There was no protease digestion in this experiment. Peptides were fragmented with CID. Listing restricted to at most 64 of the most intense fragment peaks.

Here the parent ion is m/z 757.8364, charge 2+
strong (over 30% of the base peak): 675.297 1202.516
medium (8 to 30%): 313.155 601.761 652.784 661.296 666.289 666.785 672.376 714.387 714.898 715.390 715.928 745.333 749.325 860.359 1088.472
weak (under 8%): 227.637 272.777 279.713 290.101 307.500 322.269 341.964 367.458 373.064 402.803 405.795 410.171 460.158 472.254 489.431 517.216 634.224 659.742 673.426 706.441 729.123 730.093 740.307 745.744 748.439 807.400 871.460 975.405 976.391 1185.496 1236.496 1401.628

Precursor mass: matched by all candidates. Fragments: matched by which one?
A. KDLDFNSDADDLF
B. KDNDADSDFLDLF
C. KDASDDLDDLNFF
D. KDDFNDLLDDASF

Candidate C: KDASDDLDDLNFF.

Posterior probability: 99%
Annotation: 313.155 = y2, 410.171 = y3-NH3, 517.216 = b5, 601.761 = b11(2+), 666.289 = b12-H2O(2+), 666.785 = b12-NH3(2+), 675.297 = b12(2+), 745.333 = b7, 749.325 = precursor-NH3(2+), 860.359 = b8, 1088.472 = b10, 1185.496 = b11-NH3, 1202.516 = b11